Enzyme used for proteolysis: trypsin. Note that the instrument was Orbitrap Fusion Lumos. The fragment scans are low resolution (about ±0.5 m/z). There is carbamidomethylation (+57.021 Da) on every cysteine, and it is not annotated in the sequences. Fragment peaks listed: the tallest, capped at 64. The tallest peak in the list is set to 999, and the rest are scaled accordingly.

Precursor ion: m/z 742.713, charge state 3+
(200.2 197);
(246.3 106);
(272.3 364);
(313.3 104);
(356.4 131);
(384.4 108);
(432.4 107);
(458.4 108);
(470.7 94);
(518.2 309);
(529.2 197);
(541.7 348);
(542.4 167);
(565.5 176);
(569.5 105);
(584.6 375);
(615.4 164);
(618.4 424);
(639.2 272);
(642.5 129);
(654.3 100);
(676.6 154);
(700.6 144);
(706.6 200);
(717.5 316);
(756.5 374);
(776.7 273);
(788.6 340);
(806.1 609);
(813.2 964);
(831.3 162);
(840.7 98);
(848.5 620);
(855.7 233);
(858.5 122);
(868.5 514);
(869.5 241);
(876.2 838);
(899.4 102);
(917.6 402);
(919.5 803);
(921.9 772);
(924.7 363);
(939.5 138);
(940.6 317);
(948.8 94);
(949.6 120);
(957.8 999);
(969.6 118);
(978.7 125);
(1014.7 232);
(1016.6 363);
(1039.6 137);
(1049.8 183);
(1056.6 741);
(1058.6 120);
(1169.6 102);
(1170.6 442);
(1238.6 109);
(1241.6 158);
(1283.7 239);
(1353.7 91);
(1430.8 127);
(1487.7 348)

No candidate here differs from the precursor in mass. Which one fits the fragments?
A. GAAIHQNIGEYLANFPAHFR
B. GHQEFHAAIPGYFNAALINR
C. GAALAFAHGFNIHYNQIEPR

The answer is GAALAFAHGFNIHYNQIEPR, option C. Tally of matched b and y ions: 6 for A, 5 for B and 20 for C.

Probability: 0.99
Explained peaks:
  957.8 y16²⁺
  813.2 y13²⁺
  919.5 y7
  921.9 y15²⁺
  1056.6 y8
  848.5 y14²⁺
  1170.6 b12
  756.5 y6
  272.3 y2
  1487.7 y12
  1283.7 y10
  200.2 b3
  1049.8 y18²⁺
  542.4 y13³⁺
  615.4 y15³⁺
  676.6 y17³⁺
  1039.6 b11-H2O or y8-NH3
  642.5 y5 or y10²⁺
  1430.8 y11
  384.4 b5
  313.3 b4
  1169.6 y9
  654.3 b13²⁺